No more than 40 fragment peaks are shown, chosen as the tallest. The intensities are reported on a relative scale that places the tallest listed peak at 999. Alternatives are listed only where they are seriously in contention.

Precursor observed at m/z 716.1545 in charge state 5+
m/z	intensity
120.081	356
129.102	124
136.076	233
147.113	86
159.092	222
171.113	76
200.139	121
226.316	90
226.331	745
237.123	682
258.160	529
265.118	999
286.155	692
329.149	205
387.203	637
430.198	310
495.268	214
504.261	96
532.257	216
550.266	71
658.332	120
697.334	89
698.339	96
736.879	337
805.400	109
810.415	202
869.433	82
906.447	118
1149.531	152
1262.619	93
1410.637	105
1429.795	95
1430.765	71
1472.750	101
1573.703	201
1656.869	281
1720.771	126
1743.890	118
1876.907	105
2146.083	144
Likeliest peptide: NIQDNRVHC[Carbamidomethyl]C[Carbamidomethyl]LYFISPFGHGLRPVDVGFMK (low)
Matched peaks:
120.081,imm(F)
129.102,y1-H2O
136.076,imm(Y)
147.113,y1
200.139,a2
1410.637,b11
1573.703,b12
1656.869,y15
1720.771,b13
1743.890,y16
Apparently also in the isolation window: LGTEEFPLIDQTFYPNHK/3 at m/z 717.02, with b2 171.113, y4 495.268, y5 658.332, y6 805.400, y7 906.447, y9 1149.531, y10 1262.619, y12 1472.750

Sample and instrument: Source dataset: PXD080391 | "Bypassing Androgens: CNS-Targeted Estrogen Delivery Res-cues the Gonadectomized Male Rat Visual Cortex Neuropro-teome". The biological material was derived from Rattus norvegicus. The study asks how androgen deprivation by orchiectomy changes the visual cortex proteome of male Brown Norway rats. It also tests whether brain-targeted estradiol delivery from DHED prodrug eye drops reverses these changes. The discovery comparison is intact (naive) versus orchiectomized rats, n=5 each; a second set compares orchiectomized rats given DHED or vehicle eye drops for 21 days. Sample details: strain: Brown Norway; material: visual cortex; treatment: orchiectomy. The proteins underwent trypsin digestion. What were the spectra measured on? Orbitrap Exploris 480.